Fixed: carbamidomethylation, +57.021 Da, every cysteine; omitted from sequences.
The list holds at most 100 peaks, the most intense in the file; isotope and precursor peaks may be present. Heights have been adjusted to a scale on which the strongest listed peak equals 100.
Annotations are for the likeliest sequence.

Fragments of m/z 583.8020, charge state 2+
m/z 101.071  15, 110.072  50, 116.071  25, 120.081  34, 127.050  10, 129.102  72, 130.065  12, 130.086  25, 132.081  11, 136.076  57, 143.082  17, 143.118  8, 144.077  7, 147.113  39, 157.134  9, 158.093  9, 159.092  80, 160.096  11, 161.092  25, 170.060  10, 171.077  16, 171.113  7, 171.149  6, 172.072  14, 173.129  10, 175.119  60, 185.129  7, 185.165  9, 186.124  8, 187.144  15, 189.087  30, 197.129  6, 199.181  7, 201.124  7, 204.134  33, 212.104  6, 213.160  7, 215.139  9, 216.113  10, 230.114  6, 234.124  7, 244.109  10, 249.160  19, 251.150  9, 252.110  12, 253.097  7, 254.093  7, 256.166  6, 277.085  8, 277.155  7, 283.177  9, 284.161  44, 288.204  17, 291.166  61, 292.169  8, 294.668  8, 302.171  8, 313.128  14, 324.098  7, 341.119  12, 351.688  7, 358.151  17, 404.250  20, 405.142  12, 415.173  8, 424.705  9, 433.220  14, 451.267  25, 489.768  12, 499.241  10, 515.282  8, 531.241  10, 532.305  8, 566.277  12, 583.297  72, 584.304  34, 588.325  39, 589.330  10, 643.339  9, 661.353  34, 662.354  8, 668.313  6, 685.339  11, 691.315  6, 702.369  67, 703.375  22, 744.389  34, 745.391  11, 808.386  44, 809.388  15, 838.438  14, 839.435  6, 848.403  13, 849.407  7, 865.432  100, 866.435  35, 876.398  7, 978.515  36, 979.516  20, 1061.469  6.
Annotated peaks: 865.432 y6, 702.369 y5, 175.119 y1, 136.076 Y immonium, 110.072 H immonium, 284.161 b3-H2O, 588.325 y4, 978.515 y7, 866.435 y6+i, 189.087 b2, 451.267 y3, 161.092 a2, 703.375 y5+i, 979.516 y7+i, 288.204 y2, 171.077 b2-H2O, 433.220 y6^2, 848.403 y6-NH3, 685.339 y5-NH3, 589.330 y4+i, 424.705 y6-NH3^2, 158.093 y1-NH3, 294.668 y4^2, 302.171 b3, 415.173 int YNH, 849.407 y6-NH3+i, 351.688 y5^2
Ranking: {"STLYNHYLR": "99%"}
Elemental formula: C53H79N15O15
Mass error: +1.2 ppm
Explained intensity: 39%
Protein: Transcription factor RFX3 (RFX3, P48380)
Protein positions: 202-210
Residues whose order the peaks leave open: S1-T2
Likely also present: NGWM[+15.9949]EQISGK, 2+, precursor 583.27. Ions: 147.113 y1, 172.072 b2, 204.134 y2, 291.166 y3, 358.151 b3, 404.250 y4, 532.305 y5, 661.353 y6, 808.386 y7

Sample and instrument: Species of origin: Homo sapiens. Sample details: strain: VCaP; material: prostate cancer cell line. Digestion: trypsin. Instrument and fragmentation method: Q Exactive Plus, HCD.